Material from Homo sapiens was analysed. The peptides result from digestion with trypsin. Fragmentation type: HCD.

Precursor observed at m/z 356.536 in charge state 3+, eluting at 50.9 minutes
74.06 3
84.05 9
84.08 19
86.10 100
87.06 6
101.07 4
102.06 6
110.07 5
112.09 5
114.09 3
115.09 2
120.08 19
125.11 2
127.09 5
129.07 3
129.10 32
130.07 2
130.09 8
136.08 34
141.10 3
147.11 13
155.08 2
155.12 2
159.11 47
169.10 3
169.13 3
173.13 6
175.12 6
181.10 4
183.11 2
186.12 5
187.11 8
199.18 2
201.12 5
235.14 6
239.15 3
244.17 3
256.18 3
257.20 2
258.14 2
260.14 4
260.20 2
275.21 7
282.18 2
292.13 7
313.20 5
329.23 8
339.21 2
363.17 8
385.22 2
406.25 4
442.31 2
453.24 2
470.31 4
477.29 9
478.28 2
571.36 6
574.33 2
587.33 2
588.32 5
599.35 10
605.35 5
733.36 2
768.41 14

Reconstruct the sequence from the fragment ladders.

From precursor m/z 356.536 and charge 3+, the neutral mass comes to 1066.586 Da.

The y series is read from the C-terminus and starts from water plus a proton (19.018):
y1 147.11: +128.09 = K
y2 275.21: +128.10 = K
y3 406.25: +131.04 = M
y4 477.29: +71.04 = A
y5 605.35: +128.06 = Q
y6 768.41: +163.06 = Y
The gap from the last y ion to the whole peptide (MH+) is 299.18, which corresponds to a gap of unknown composition

Putting the steps together: [299.18]YQAMKK. This is not a full sequence.

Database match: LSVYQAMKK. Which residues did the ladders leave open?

Gap 299.18 -> LSV (299.185)
Total: 1066.585 Da calculated, 1066.586 Da from the precursor.

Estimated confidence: 99%
Marked peaks:
* 74.06 = y1^2
* 84.05 = Imm-Q-17
* 84.08 = Imm-K-17
* 86.10 = Imm-L/I
* 101.07 = Imm-Q
* 129.10 = y1-18
* 130.09 = y1-17
* 136.08 = Imm-Y
* 147.11 = y1
* 159.11 = internal SV-28
* 169.10 = internal SV-18
* 173.13 = a2
* 183.11 = b2-18
* 187.11 = internal SV
* 201.12 = b2
* 257.20 = y2-18
* 260.14 = internal MK
* 275.21 = y2
* 282.18 = b3-18
* 292.13 = internal YQ
* 363.17 = internal YQA
* 406.25 = y3
* 477.29 = y4
* 588.32 = y5-17
* 605.35 = y5
* 768.41 = y6